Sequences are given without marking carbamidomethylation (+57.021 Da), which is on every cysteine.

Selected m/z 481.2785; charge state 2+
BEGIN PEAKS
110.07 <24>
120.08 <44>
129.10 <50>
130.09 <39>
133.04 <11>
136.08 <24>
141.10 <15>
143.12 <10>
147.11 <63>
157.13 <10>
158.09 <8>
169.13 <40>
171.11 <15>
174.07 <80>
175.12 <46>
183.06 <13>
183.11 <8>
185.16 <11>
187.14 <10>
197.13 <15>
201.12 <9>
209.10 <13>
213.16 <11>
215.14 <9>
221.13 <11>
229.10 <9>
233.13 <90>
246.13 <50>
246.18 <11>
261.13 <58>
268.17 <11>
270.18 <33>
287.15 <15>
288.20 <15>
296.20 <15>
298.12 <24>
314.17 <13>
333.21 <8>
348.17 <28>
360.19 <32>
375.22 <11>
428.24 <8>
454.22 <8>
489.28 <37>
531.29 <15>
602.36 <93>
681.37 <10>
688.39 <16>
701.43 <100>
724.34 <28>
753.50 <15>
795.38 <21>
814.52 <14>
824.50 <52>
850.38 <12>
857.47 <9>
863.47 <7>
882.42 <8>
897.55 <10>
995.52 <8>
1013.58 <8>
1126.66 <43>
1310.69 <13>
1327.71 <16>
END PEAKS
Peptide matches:
1) M(ox)LVLSNLR: near certain, 99%
Mods: oxidation on M1
Molecular formula: C41H76N12O12S
Calculated monoisotopic mass: 960.5426 Da
Error: -0.2 ppm
Matched intensity: 30%
Bonds covered: 6 of 7
Ions assigned:
BEGIN PEAKS
110.07 <24> <?>
120.08 <44> <?>
129.10 <50> <?>
130.09 <39> <?>
133.04 <11> <?>
136.08 <24> <?>
141.10 <15> <?>
143.12 <10> <?>
147.11 <63> <?>
157.13 <10> <?>
158.09 <8> <y1-NH3+>
169.13 <40> <?>
171.11 <15> <?>
174.07 <80> <?>
175.12 <46> <y1+>
183.06 <13> <?>
183.11 <8> <?>
185.16 <11> <?>
187.14 <10> <?>
197.13 <15> <b2-CH4SO+>
201.12 <9> <?>
209.10 <13> <?>
213.16 <11> <?>
215.14 <9> <?>
221.13 <11> <?>
229.10 <9> <?>
233.13 <90> <a2+>
246.13 <50> <?>
246.18 <11> <?>
261.13 <58> <?>
268.17 <11> <?>
270.18 <33> <?>
287.15 <15> <?>
288.20 <15> <y2+>
296.20 <15> <b3-CH4SO+>
298.12 <24> <?>
314.17 <13> <?>
333.21 <8> <?>
348.17 <28> <?>
360.19 <32> <b3+>
375.22 <11> <?>
428.24 <8> <?>
454.22 <8> <?>
489.28 <37> <y4+>
531.29 <15> <?>
602.36 <93> <y5+>
681.37 <10> <?>
688.39 <16> <?>
701.43 <100> <y6+>
724.34 <28> <?>
753.50 <15> <?>
795.38 <21> <?>
814.52 <14> <y7+>
824.50 <52> <?>
850.38 <12> <?>
857.47 <9> <?>
863.47 <7> <?>
882.42 <8> <?>
897.55 <10> <?>
995.52 <8> <?>
1013.58 <8> <?>
1126.66 <43> <?>
1310.69 <13> <?>
1327.71 <16> <?>
END PEAKS

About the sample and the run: The study covers Spodoptera frugiperda and Trichoplusia ni. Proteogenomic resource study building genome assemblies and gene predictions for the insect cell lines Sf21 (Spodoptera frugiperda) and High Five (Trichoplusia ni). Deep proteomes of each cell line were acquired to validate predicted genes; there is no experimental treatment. Cleavage enzyme: trypsin. Fragments with a clear isotope pattern were recalculated as singly charged ions.